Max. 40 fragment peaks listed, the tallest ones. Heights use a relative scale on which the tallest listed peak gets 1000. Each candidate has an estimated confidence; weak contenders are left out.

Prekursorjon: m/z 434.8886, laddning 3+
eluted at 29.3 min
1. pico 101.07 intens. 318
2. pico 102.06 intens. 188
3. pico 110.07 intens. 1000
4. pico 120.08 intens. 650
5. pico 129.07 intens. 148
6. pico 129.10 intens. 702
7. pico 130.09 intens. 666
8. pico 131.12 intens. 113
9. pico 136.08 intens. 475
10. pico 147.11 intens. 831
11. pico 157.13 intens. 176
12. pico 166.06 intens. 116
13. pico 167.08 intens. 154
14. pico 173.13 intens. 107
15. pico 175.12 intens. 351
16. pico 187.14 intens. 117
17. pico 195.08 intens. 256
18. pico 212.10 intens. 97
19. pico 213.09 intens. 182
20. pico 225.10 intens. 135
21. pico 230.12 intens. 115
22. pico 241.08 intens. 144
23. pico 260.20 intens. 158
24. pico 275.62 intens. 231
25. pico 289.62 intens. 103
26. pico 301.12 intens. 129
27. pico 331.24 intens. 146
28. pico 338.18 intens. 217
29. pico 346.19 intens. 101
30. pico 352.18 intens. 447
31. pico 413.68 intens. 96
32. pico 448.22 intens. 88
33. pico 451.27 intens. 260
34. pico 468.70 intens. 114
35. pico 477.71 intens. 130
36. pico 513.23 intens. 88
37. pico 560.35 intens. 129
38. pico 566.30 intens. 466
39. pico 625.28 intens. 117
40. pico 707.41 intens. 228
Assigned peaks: 147.11 y1; 260.20 y2; 331.24 y3; 560.35 y5; 707.41 y6; 129.10 y1-H2O; 130.09 y1-NH3; 241.08 b2-NH3; 289.62 b5-H2O++; 413.68 b7-H2O++; 477.71 b8-H2O++; 513.23 b9-H2O++; 101.07 a1; 230.12 a2; 225.10 internal SH; 448.22 internal FTQA; 102.06 immonium E; 110.07 immonium H; 120.08 immonium F
Putative peptide: QENSHFTQAIK, 0.99
PTMs: none; Matched intensity: 57%; Bond coverage: 5 of 10; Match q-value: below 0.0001; Taxon: Candida albicans; Residues the ladder does not order: Q1-H5, T7-Q8

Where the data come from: The sample analysed here came from Candida albicans. Experimental condition: material: isolated mitochondria; extract: FASP trypsin digest. Proteins were subjected to digestion with trypsin. Acquisition: HCD on LTQ Orbitrap Elite.